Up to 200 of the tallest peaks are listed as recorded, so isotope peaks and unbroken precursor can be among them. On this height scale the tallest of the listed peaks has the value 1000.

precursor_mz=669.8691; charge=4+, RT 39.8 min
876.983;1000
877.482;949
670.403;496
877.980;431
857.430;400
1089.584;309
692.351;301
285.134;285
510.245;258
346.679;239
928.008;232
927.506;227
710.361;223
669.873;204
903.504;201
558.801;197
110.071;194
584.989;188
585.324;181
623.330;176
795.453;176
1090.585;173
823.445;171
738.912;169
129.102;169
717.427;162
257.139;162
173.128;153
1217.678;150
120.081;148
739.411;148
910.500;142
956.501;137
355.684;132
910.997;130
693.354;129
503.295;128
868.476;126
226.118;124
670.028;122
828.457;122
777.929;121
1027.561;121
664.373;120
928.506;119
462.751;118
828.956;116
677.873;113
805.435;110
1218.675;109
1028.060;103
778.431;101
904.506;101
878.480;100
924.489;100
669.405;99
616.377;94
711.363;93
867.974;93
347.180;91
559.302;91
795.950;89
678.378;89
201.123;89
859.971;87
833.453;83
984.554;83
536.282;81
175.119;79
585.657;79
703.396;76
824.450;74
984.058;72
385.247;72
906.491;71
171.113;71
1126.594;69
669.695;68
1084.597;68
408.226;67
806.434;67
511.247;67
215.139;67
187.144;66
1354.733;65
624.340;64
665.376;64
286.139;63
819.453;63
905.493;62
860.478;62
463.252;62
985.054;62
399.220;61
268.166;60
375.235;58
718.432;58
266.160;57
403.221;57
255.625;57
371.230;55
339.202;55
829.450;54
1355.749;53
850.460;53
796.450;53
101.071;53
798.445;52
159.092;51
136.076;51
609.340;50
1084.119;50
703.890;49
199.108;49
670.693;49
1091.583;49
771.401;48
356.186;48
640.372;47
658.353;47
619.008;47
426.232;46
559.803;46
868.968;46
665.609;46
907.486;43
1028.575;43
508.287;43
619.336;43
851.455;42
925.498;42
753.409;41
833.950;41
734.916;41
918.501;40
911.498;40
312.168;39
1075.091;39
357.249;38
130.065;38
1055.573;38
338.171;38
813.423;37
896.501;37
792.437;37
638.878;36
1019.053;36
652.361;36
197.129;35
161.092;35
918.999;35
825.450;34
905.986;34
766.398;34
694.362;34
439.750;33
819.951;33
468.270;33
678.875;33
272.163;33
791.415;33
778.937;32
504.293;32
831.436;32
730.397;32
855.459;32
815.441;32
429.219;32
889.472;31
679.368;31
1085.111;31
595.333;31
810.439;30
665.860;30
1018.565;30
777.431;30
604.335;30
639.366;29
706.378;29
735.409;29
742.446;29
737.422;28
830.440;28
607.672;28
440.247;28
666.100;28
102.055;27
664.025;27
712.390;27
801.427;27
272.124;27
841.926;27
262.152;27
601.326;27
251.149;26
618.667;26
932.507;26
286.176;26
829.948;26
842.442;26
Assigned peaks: 101.071 -> Q immonium, 110.071 -> H immonium, 120.081 -> F immonium, 159.092 -> W immonium, 171.113 -> internal TP-28, 173.128 -> internal LS-28, 175.119 -> y1, 187.144 -> internal LT-28, 197.129 -> internal LT-18, 199.108 -> internal TP, 201.123 -> internal LS, 215.139 -> internal LT, 226.118 -> internal PQ, 251.149 -> internal LH, 255.625 -> b4(2+), 257.139 -> a2, 262.152 -> y2, 266.160 -> internal HK, 285.134 -> b2, 286.139 -> internal PTS, 312.168 -> b5(2+), 339.202 -> internal PQL, 346.679 -> b6-18(2+), 347.180 -> b6-18(2+) M+1, 355.684 -> b6(2+), 356.186 -> b6(2+) M+1, 375.235 -> y3, 403.221 -> b7-18(2+), 426.232 -> internal PQLS, 462.751 -> b8(2+), 463.252 -> b8(2+) M+1, 503.295 -> y4, 504.293 -> y4 M+1, 510.245 -> b4, 511.247 -> b4 M+1, 536.282 -> internal PTSLH, 584.989 -> y14(3+), 585.324 -> y14(3+) M+1, 585.657 -> y14(3+) M+2, 595.333 -> a5, 609.340 -> y9(2+), 616.377 -> y5, 618.667 -> y15(3+), 623.330 -> b5, 664.373 -> internal PTSLHK, 665.376 -> internal PTSLHK M+1, 665.609 -> prec-17(4+), 665.860 -> prec-17(4+) M+1, 677.873 -> y10(2+), 678.378 -> y10(2+) M+1, 678.875 -> y10(2+) M+2, 692.351 -> b6-18, 693.354 -> b6-18 M+1, 694.362 -> b6-18 M+2, 710.361 -> b6, 711.363 -> b6 M+1, 717.427 -> y6, 718.432 -> y6 M+1, 777.929 -> y12(2+), 778.431 -> y12(2+) M+1, 778.937 -> y12(2+) M+2, 795.453 -> a7, 796.450 -> a7 M+1, 805.435 -> b7-18, 806.434 -> b7-18 M+1, 819.453 -> y13-18(2+), 819.951 -> y13-18(2+) M+1, 823.445 -> b7, 824.450 -> b7 M+1, 825.450 -> b7 M+2, 828.457 -> y13(2+), 828.956 -> y13(2+) M+1, 829.450 -> y13(2+) M+2, 829.948 -> y13(2+) M+3, 867.974 -> y14-18(2+), 868.476 -> y14-17(2+), 876.983 -> y14(2+), 877.482 -> y14(2+) M+1, 877.980 -> y14(2+) M+2, 878.480 -> y14(2+) M+3, 896.501 -> a8, 903.504 -> y7, 904.506 -> y7 M+1, 906.491 -> b8-18, 918.501 -> y15-18(2+), 918.999 -> y15-18(2+) M+1, 924.489 -> b8, 925.498 -> b8 M+1, 927.506 -> y15(2+), 928.008 -> y15(2+) M+1, 928.506 -> y15(2+) M+2, 1018.565 -> y17-18(2+), 1019.053 -> y17-17(2+), 1027.561 -> y17(2+), 1028.060 -> y17(2+) M+1, 1075.091 -> y18-18(2+), 1089.584 -> y8, 1090.585 -> y8 M+1, 1091.583 -> y8 M+2, 1217.678 -> y9, 1218.675 -> y9 M+1, 1354.733 -> y10, 1355.749 -> y10 M+1
Sequence: HFPQLSLTPTSLHKWWTLQLSR (near certain, 99%)
Chemical formula: C126H190N34O31
Calculated mass: 2675.4336 Da
Error: +5.1 ppm
Share of listed intensity explained: 67%
Protein's organism: Akkermansia muciniphila

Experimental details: The sample is from Akkermansia muciniphila ATCC BAA-835. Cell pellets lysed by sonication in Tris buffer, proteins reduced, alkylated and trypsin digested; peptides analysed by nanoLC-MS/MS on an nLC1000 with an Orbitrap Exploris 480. The sample: strain: MucT (ATCC BAA-835); material: cells; medium: basal medium; treatment: vehicle control; time: 21 h. The enzyme used for digestion was trypsin. Run on Orbitrap Exploris 480, fragmented with HCD.